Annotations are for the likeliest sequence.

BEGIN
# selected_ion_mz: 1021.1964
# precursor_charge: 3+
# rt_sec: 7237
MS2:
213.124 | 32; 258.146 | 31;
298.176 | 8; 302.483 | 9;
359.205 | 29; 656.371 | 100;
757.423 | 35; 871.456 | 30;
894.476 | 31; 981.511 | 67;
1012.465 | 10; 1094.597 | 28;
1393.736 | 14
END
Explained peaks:
y3 +PSR 359.205
y7 757.423
y8 +H 894.476
y9 +S 981.511
y10 +I 1094.597
y13 +AEV 1393.736
b3 +SAV 258.146
b7 656.371
internal-PSL 298.176
ID: SAVPSLTEFEHAAQSLAEVISHTPSLPSR (90%)
Matched intensity: 81%
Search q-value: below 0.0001
Precursor neutral mass: 3060.567 Da

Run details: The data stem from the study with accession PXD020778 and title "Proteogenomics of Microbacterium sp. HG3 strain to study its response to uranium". Sample organism: Microbacterium sp. The sample: strain: HG3. Digestion was done with trypsin. Instrument = Q Exactive HF.